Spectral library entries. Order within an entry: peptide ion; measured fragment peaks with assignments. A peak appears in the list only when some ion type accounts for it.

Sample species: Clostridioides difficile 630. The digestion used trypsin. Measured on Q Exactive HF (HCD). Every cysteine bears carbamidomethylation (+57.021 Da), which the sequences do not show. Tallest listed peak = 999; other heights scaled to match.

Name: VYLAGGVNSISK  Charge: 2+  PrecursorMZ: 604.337
- 129.103 [205] "y1-H2O"
- 130.087 [68] "y1-NH3"
- 136.076 [832] "immonium Y"
- 147.113 [90] "y1"
- 157.097 [51] "int GV"
- 157.134 [112] "int LA-CO"
- 183.113 [18] "int SI-H2O"
- 185.129 [80] "int LA"
- 201.123 [14] "int SI"
- 214.118 [18] "int VN"
- 234.145 [89] "y2"
- 235.144 [999] "a2"
- 249.160 [141] "int YL-CO"
- 263.139 [770] "b2"
- 271.141 [32] "int GVN"
- 277.154 [71] "int YL"
- 285.155 [18] "int AGGV"
- 315.166 [18] "int NSI"
- 347.228 [41] "y3"
- 348.194 [26] "int YLA"
- 376.224 [160] "b3"
- 434.261 [98] "y4"
- 548.303 [125] "y5"
- 647.373 [48] "y6"
- 704.394 [108] "y7"
- 743.401 [13] "y8-H2O"
- 744.384 [15] "y8-NH3"
- 761.415 [540] "y8"
- 815.429 [18] "y9-NH3"
- 832.453 [619] "y9"
- 945.536 [477] "y10"
- 1108.598 [41] "y11"
Confidence: 99%

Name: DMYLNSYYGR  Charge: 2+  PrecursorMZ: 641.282
- 136.076 [999] "immonium Y"
- 175.118 [61] "y1"
- 202.083 [26] "int NS"
- 219.080 [618] "a2"
- 228.135 [89] "int LN"
- 232.140 [92] "y2"
- 247.075 [460] "b2"
- 249.160 [183] "int YL-CO"
- 277.156 [26] "int YL"
- 378.175 [53] "y3-NH3"
- 391.198 [143] "int YLN"
- 395.202 [120] "y3"
- 410.138 [164] "b3"
- 645.300 [306] "y5"
- 741.332 [54] "y6-H2O"
- 742.315 [170] "y6-NH3"
- 759.342 [769] "y6"
- 854.415 [26] "y7-H2O"
- 855.405 [62] "y7-NH3"
- 872.427 [542] "y7"
- 1018.465 [29] "y8-NH3"
- 1035.490 [327] "y8"
Confidence: 99%

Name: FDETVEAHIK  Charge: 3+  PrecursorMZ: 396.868
- 102.056 [53] "immonium E"
- 110.072 [93] "immonium H"
- 120.081 [999] "immonium F"
- 129.103 [111] "y1-H2O"
- 130.087 [60] "y1-NH3"
- 147.113 [96] "y1"
- 173.128 [84] "int TV-CO"
- 201.124 [61] "int TV"
- 209.103 [63] "int AH"
- 223.157 [26] "int HI-CO"
- 235.108 [80] "a2"
- 245.077 [87] "int DE"
- 251.150 [37] "int HI"
- 260.197 [53] "y2"
- 263.103 [72] "b2"
- 320.136 [41] "int EAH-H2O"
- 322.187 [41] "int AHI"
- 328.114 [57] "int DET-H2O"
- 338.145 [103] "int EAH"
- 346.124 [39] "int DET"
- 437.215 [37] "int VEAH"
- 451.229 [40] "int EAHI"
- 468.295 [96] "y4"
- 579.327 [62] "y5-H2O"
- 597.336 [194] "y5"
- 696.406 [97] "y6"
- 797.447 [68] "y7"
Confidence: 99%